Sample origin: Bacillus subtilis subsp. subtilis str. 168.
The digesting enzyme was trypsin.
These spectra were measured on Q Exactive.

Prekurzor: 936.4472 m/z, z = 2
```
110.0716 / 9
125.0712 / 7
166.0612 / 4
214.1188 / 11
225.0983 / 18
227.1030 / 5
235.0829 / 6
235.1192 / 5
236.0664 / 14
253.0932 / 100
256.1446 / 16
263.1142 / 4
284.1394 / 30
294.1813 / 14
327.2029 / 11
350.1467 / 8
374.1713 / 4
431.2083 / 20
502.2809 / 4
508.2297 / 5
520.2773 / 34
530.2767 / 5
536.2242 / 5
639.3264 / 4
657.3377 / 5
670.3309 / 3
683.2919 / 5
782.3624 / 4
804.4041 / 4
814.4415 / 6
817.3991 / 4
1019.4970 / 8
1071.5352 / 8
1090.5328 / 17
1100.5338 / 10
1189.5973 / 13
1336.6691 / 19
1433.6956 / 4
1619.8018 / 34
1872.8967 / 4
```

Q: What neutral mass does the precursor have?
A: First m/z − 1.00728, then × 2: 1870.880 Da.

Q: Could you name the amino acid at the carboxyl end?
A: K = lysine.

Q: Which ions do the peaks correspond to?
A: 110.0716 immonium H, 225.0983 a2, 227.1030 int PE, 235.0829 b2-H2O, 235.1192 int HP, 253.0932 b2, 256.1446 int PW-CO, 284.1394 int PW, 294.1813 y2, 350.1467 b3, 374.1713 int PEF, 431.2083 int PWF, 508.2297 a4, 520.2773 y4, 530.2767 int PWFV, 536.2242 b4, 639.3264 y5-H2O, 657.3377 y5, 683.2919 b5, 782.3624 b6, 804.4041 y6, 1019.4970 y8, 1090.5328 y9, 1189.5973 y10, 1336.6691 y11, 1619.8018 y13

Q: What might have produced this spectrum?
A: DHPWFVASQFHPEFK
Confidence in the match: 0.99

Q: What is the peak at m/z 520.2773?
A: Ion: y4. m/z: 520.2773. Corresponds to the last 4 residues (PEFK), charge 1+.